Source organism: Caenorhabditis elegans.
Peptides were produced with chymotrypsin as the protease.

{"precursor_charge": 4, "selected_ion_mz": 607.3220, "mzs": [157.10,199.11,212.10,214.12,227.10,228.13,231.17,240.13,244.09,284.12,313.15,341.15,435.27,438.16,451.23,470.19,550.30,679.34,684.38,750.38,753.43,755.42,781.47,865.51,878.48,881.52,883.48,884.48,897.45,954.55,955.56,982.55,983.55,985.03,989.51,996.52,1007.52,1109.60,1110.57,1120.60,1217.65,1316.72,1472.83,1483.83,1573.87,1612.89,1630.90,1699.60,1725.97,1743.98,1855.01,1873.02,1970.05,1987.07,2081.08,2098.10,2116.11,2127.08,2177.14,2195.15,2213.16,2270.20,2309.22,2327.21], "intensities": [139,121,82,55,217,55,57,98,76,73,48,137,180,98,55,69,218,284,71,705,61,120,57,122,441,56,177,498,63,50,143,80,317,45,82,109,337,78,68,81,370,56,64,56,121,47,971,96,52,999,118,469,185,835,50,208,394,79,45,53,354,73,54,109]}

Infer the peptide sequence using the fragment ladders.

At charge 4+, a precursor m/z of 607.3220 gives a neutral mass of 2425.259 Da.

y series, read from the C-terminus, starting from water plus a proton (19.018):
y(n) 435.27: +416.25 = a stretch that the mass alone does not identify
y(n) 550.30: +115.03 = D
y(n) 679.34: +129.04 = E
y(n) 750.38: +71.04 = A
y(n) 878.48: +128.10 = K
y(n) 1007.52: +129.04 = E
y(n) 1120.60: +113.08 = L/I
y(n) 1217.65: +97.05 = P
y(n) 1316.72: +99.07 = V
y(n) 1472.83: +156.11 = R
y(n) 1573.87: +101.04 = T
y(n) 1630.90: +57.03 = G
y(n) 1743.98: +113.08 = L/I
y(n) 1873.02: +129.04 = E
y(n) 1987.07: +114.05 = N
y(n) 2116.11: +129.04 = E
y(n) 2213.16: +97.05 = P
y(n) 2270.20: +57.04 = G
y(n) 2327.21: +57.01 = G
MH+ minus the last y ion: 99.06 = V

Series: b; read from: N-terminus; start: a proton (1.007):
b(n) 157.10: +156.09 = possibly R, or G + V (order not shown)
b(n) 214.12: +57.02 = G

The steps fix VGGPENELGTRVPLEKAED(416.25 Da), where a mass stands for residues that they leave open. I and L are not distinguished.

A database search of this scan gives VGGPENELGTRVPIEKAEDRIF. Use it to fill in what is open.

RIF weighs 416.254, for the gap of 416.25.
The whole peptide comes to 2425.260 Da, against 2425.259 measured.

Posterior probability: 0.99
Peak labels: 1743.98 is y15, 1630.90 is y14, 1987.07 is y17, 750.38 is y6, 1873.02 is y16, 878.48 is y7, 2116.11 is y18, 1217.65 is y10, 2213.16 is y19, 1007.52 is y8, 679.34 is y5, 550.30 is y4, 227.10 is int. PE, 2098.10 is y18-H2O, 1970.05 is y17-NH3, 435.27 is y3, 157.10 is b2, 341.15 is int. PEN, 199.11 is int. PE-CO, 1573.87 is y13, 1855.01 is y16-H2O, 2327.21 is y21, 996.52 is b19(2+), 989.51 is y8-H2O, 212.10 is int. GGP, 1120.60 is y9, 244.09 is int. EN, 2270.20 is y20, 284.12 is int. GPE, 470.19 is int. PENE, 1472.83 is y12, 1316.72 is y11, 214.12 is b3, 2195.15 is y19-H2O, 1725.97 is y15-H2O, 1612.89 is y14-H2O, 985.03 is y17-H2O(2+)